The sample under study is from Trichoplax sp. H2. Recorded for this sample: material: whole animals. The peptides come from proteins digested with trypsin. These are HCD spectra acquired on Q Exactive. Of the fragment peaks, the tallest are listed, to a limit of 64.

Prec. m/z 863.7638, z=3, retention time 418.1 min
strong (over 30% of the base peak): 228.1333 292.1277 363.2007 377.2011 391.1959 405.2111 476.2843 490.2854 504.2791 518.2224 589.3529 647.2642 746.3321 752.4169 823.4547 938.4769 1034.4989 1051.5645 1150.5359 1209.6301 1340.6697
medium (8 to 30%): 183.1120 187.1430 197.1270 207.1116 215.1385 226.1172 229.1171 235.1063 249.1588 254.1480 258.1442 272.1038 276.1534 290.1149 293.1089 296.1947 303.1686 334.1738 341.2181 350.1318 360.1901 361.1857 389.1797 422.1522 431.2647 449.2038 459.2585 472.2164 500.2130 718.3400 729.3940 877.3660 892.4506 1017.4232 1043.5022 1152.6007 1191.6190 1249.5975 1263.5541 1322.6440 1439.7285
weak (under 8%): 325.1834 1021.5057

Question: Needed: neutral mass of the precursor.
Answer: Using (m/z − 1.00728) × 3, the mass is 2588.270 Da.

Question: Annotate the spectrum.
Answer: 276.1534 is y2 +EK | 377.2011 is y3 +T | 490.2854 is y4 +L | 589.3529 is y5 +V | 752.4169 is y6 +Y | 823.4547 is y7 +A | 938.4769 is y8 +D | 1051.5645 is y9 +L | 1152.6007 is y10 +T | 1209.6301 is y11 +G | 1340.6697 is y12 +M | 1439.7285 is y13 +V | 1043.5022 is y19^2 | 228.1333 is b3 +VGA | 391.1959 is b4 +Y | 504.2791 is b5 +L | 729.3940 is b8 +PGA | 892.4506 is b9 +Y | 1150.5359 is b11 +EE | 1249.5975 is b12 +V | 258.1442 is y2-H2O | 1191.6190 is y11-H2O | 1034.4989 is y19-H2O^2 | 363.2007 is a4 | 476.2843 is a5 | 187.1430 is int(TL-CO) | 197.1270 is int(TL-H2O) | 207.1116 is int(AY-CO) | 215.1385 is int(TL) | 226.1172 is int(PGA) | 229.1171 is int(EV) | 235.1063 is int(AY) | 272.1038 is int(MGT-H2O) | 290.1149 is int(MGT) | 292.1277 is int(GAY) | 334.1738 is int(AYV) | 350.1318 is int(DAY) | 389.1797 is int(PGAY) | 405.2111 is int(GAYL) | 422.1522 is int(YEE) | 449.2038 is int(DAYV) | 518.2224 is int(PGAYE) | 647.2642 is int(PGAYEE)

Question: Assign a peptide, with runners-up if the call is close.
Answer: VGAYLPGAYEEVMGTLDAYVLTEK
Confidence: confident, 99%
Could also be: none found

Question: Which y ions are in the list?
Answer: y2, y3, y4, y5, y6, y7, y8, y9, y10, y11, y12, y13 and y19.

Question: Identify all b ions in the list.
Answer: b3, b4, b5, b8, b9, b11 and b12.

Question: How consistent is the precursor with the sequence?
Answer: The m/z should be 863.7646 in theory, so the error is -0.9 ppm.

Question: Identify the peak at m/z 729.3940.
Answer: At m/z 729.3940 the ion is b8, which denotes the first 8 residues (VGAYLPGA), charge 1+.